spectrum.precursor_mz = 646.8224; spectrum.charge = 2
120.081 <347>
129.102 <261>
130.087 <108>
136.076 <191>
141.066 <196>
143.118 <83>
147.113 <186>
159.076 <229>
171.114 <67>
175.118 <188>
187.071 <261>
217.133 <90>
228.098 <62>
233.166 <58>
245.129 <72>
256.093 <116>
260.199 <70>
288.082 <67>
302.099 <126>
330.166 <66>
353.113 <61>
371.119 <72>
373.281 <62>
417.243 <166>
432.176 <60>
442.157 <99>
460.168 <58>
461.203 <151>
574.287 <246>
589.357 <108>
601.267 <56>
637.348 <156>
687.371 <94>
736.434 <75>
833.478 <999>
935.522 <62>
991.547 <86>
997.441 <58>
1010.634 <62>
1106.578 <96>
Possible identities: no peptide assigned
Precursor neutral mass: 1291.630 Da

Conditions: The protease used was trypsin. The peptides were measured on Q Exactive HF.